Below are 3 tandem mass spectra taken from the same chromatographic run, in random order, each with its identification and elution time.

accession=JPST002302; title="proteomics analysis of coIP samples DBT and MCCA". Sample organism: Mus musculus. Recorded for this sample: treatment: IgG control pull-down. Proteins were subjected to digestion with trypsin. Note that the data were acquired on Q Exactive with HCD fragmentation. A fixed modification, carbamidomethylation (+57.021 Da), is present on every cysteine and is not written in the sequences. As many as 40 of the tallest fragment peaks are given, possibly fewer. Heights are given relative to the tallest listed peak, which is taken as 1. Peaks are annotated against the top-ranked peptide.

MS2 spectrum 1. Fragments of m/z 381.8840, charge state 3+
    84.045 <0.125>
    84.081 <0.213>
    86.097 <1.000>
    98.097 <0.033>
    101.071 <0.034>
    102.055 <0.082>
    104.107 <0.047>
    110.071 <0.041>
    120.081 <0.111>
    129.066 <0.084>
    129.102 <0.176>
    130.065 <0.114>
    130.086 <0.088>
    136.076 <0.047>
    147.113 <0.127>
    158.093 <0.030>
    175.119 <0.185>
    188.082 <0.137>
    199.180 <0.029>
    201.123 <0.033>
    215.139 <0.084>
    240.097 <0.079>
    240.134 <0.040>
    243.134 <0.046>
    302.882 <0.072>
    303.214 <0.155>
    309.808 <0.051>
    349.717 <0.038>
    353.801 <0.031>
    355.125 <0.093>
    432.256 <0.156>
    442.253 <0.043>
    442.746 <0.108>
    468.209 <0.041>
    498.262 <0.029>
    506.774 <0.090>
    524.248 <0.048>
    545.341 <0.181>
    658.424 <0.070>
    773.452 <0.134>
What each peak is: 84.045 [imm. E-H2O]; 84.081 [imm. K-NH3]; 86.097 [imm. L/I]; 101.071 [imm. Q]; 102.055 [imm. E]; 158.093 [y1-NH3]; 175.119 [y1]; 215.139 [a2]; 243.134 [b2]; 303.214 [y2]; 432.256 [y3]; 442.253 [y7-H2O²⁺]; 442.746 [y7-NH3²⁺]; 468.209 [b4-H2O]; 506.774 [y8-H2O²⁺]; 545.341 [y4]; 658.424 [y5]; 773.452 [y6]
Candidates:
1) IEQDLLEKR	firm
Recorded at 12.6 min

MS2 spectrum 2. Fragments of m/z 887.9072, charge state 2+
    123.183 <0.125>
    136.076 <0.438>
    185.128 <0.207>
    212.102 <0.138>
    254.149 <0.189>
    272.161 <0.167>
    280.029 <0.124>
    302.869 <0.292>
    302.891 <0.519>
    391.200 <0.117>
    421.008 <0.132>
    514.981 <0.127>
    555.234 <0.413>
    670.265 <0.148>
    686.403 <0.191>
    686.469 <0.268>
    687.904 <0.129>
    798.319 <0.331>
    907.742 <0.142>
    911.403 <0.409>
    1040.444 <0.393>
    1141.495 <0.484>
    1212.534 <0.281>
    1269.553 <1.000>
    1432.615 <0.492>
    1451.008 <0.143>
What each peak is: 136.076 [imm. Y]; 185.128 [b2]; 254.149 [b3-H2O]; 272.161 [b3]; 555.234 [y4]; 670.265 [y5]; 798.319 [y6]; 911.403 [y7]; 1040.444 [y8]; 1141.495 [y9]; 1212.534 [y10]; 1269.553 [y11]; 1432.615 [y12]
Candidates:
1) LASAYGATELQDYCGR	firm
Recorded at 20.9 min

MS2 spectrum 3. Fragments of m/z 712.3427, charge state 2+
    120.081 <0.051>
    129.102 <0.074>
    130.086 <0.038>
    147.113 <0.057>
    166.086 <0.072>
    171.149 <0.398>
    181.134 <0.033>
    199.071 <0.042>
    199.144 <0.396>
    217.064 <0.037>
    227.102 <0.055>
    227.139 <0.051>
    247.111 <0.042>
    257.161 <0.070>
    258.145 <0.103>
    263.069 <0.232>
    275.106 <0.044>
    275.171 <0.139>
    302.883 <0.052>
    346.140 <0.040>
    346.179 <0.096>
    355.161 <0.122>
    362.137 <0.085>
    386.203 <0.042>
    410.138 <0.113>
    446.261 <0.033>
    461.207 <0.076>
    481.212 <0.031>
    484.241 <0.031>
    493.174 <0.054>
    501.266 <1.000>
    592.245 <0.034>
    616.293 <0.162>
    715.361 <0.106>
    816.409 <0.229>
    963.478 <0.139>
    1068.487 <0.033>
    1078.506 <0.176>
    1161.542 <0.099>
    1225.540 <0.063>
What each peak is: 120.081 [imm. F]; 129.102 [y1-H2O]; 130.086 [y1-NH3]; 147.113 [y1]; 171.149 [a2]; 181.134 [b2-H2O]; 199.144 [b2]; 227.102 [internal PE]; 247.111 [internal VM(+15.99)]; 257.161 [y2-H2O]; 258.145 [y2-NH3]; 263.069 [internal M(+15.99)D]; 275.171 [y2]; 346.179 [b3]; 355.161 [internal PEQ]; 362.137 [internal VM(+15.99)D]; 386.203 [y3-H2O]; 410.138 [internal M(+15.99)DF]; 461.207 [b4]; 484.241 [y4-NH3]; 501.266 [y4]; 616.293 [y5]; 715.361 [y6]; 816.409 [y7]; 963.478 [y8]; 1078.506 [y9]; 1161.542 [y10-CH4SO]; 1225.540 [y10]
Candidates:
1) VVM(+15.99)DFTVDPEQK	firm
Recorded at 17.9 min